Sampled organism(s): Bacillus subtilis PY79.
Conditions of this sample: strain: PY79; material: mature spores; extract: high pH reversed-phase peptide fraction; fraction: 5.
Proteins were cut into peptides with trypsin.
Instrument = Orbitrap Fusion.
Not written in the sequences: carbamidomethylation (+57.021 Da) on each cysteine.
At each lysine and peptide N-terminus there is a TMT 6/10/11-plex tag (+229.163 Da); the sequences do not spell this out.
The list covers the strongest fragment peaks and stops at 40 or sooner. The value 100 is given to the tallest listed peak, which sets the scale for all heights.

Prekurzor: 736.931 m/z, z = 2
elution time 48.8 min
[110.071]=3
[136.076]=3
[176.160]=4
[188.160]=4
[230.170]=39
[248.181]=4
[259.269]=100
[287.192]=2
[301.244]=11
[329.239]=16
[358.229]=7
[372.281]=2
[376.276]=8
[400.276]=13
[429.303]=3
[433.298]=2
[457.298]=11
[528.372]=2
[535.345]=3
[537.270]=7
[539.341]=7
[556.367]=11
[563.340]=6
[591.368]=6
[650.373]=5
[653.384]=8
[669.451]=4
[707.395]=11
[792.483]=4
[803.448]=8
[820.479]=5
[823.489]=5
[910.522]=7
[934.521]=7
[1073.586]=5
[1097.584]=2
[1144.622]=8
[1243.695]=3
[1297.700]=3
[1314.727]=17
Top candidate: VAYSGINYK (confident)
Matched intensity: 47% | Bond coverage: 8 of 8 | Protein: Putative quinone oxidoreductase YhfP (yhfP, O07615) | Position in protein: 38-46 | Measured neutral mass: 1471.847 Da | Order not fixed by the main ion series: none
Ion assignments:
[110.071]=3 <none>
[136.076]=3 <imm. Y>
[176.160]=4 <none>
[188.160]=4 <none>
[230.170]=39 <intact tag>
[248.181]=4 <none>
[259.269]=100 <none>
[287.192]=2 <none>
[301.244]=11 <a1>
[329.239]=16 <b1>
[358.229]=7 <none>
[372.281]=2 <a2>
[376.276]=8 <y1>
[400.276]=13 <b2>
[429.303]=3 <none>
[433.298]=2 <none>
[457.298]=11 <none>
[528.372]=2 <none>
[535.345]=3 <a3>
[537.270]=7 <none>
[539.341]=7 <y2>
[556.367]=11 <none>
[563.340]=6 <b3>
[591.368]=6 <none>
[650.373]=5 <b4>
[653.384]=8 <y3>
[669.451]=4 <none>
[707.395]=11 <b5>
[792.483]=4 <a6>
[803.448]=8 <none>
[820.479]=5 <b6>
[823.489]=5 <y5>
[910.522]=7 <y6>
[934.521]=7 <b7>
[1073.586]=5 <y7>
[1097.584]=2 <b8>
[1144.622]=8 <y8>
[1243.695]=3 <none>
[1297.700]=3 <none>
[1314.727]=17 <none>